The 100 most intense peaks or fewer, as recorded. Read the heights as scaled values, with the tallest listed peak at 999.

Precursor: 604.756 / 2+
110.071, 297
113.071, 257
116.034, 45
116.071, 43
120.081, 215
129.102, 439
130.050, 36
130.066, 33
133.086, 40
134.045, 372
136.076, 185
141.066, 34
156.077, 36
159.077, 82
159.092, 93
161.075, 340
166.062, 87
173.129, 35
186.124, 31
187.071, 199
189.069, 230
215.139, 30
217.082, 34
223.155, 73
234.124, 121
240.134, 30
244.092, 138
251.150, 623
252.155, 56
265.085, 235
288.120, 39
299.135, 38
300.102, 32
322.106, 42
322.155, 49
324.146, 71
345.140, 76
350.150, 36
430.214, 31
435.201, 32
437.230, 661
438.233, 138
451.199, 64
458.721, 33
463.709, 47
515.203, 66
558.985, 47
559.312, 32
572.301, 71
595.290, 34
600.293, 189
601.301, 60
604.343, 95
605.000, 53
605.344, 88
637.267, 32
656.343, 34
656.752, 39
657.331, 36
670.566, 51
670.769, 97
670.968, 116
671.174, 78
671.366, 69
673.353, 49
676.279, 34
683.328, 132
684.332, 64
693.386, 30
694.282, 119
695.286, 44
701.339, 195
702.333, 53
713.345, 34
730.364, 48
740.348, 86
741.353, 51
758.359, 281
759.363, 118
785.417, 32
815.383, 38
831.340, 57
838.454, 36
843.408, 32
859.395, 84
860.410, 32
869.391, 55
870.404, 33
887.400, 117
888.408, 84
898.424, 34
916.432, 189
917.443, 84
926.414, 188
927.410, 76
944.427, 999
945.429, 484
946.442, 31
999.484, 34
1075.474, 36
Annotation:
134.045 y1 +D
265.085 y2 +M
322.106 y3 +G
251.150 b2 +LH
437.230 b3 +W
600.293 b4 +Y
701.339 b5 +T
758.359 b6 +G
887.400 b7 +E
944.427 b8 +G
1075.474 b9 +M
116.034 y1-18
683.328 b5-18
740.348 b6-18
869.391 b7-18
435.201 b7-18^2+
926.414 b8-18
463.709 b8-18^2+
223.155 a2
572.301 a4
730.364 a6
916.432 a8
141.066 internal TG-18
159.077 internal TG
161.075 internal GM-28
187.071 internal GE
189.069 internal GM
244.092 internal GEG
288.120 internal TGE
322.155 internal WY-28
324.146 internal HW
345.140 internal TGEG
350.150 internal WY
451.199 internal WYT
110.071 H immonium
136.076 Y immonium
159.092 W immonium
252.155 b2 isotope
438.233 b3 isotope
601.301 b4 isotope
684.332 b5-18 isotope
741.353 b6-18 isotope
759.363 b6 isotope
888.408 b7 isotope
917.443 a8 isotope
927.410 b8-18 isotope
945.429 b8 isotope
Putative peptide: LHWYTGEGMD
Est. probability: 99%
Modified residues: none
Monoisotopic mass: 1207.4968 Da
Intensity explained: 70%
Residues whose order the peaks leave open: L1-H2

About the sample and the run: Organisms in this study: Escherichia coli and Homo sapiens. Sample details: strain: A549; material: cells. The samples were not digested with a protease. These are HCD spectra acquired on Orbitrap Exploris 480.